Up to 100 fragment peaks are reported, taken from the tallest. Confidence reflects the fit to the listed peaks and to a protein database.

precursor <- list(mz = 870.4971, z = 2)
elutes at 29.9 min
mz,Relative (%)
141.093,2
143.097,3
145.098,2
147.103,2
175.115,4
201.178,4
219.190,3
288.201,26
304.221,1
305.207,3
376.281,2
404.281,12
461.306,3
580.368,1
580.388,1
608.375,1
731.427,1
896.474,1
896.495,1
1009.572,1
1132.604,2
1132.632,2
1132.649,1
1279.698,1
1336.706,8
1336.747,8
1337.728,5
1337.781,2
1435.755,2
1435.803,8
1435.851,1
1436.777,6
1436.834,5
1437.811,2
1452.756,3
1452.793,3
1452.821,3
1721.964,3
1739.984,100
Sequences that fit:
* [iTRAQ8plex]-VGFSSNLNTLDLR (99%)
PTMs: an iTRAQ 8-plex tag on the N-terminus
Molecular formula: C69[13C]7H126N21[15N]O24
Calculated mass: 1738.9521 Da
Intensity explained: 28%
Order not fixed by the main ion series: S4-N6, N8-L10, L12-R13
Peak annotations: y2 = 288.201 | b1 = 404.281 | y12 = 1336.706 | b10 = 1337.728 | b11 = 1452.756 | b2 = 461.306 | y10 = 1132.604 | a1 = 376.281 | b11-17 = 1435.755 | b3 = 608.375 | b7 = 1009.572 | b6 = 896.474 | a3 = 580.368

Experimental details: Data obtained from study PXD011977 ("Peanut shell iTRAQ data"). Derived from Arachis hypogaea. The sample: run type: fraction series; material: shell; extract: high-pH reversed-phase peptide fraction; itraq channels: mixed treatment conditions. Proteolysis was carried out with trypsin. Instrument used: TripleTOF 5600.